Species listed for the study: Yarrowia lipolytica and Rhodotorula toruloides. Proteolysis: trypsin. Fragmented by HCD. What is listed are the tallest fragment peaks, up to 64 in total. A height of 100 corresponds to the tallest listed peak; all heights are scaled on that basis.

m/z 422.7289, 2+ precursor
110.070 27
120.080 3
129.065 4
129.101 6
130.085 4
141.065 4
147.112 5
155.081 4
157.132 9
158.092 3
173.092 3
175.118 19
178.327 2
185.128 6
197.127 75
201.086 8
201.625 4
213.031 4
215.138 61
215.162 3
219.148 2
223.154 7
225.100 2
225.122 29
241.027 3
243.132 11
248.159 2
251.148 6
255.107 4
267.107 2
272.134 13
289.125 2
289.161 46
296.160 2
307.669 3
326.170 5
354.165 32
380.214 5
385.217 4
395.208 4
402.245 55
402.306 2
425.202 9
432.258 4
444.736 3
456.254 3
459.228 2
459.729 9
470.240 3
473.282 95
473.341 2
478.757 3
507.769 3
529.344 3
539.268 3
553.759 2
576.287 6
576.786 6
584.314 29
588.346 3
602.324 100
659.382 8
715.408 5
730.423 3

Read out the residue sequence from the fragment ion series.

With a charge of 2+, the precursor at m/z 422.7289 amounts to 843.443 Da as a neutral molecule.

y ladder, read from the C-terminal end, beginning with water plus a proton (19.018):
y1 175.118: +156.100 = R
y2 289.161: +114.043 = N
y3 402.245: +113.084 = L/I
y4 473.282: +71.037 = A
y5 602.324: +129.042 = E
y6 715.408: +113.084 = L/I
The last y ion falls 129.04 short of MH+, which corresponds to E

The matched peptide reads ELEALNR and has a calculated mass of 843.445 Da. Telling L from I takes more than these masses.

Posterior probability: 99%
Peak labels: 602.324 -> y(5) | 473.282 -> y(4) | 215.138 -> a(2) | 402.245 -> y(3) | 289.161 -> y(2) | 354.165 -> b(3)-H2O | 584.314 -> y(5)-H2O | 225.122 -> b(2)-H2O | 175.118 -> y(1) | 272.134 -> y(2)-NH3 | 243.132 -> b(2) | 157.132 -> AL-CO internal | 425.202 -> b(4)-H2O | 201.086 -> EA internal | 185.128 -> AL internal | 715.408 -> y(6) | 385.217 -> y(3)-NH3 | 456.254 -> y(4)-NH3 | 173.092 -> EA-CO internal | 158.092 -> y(1)-NH3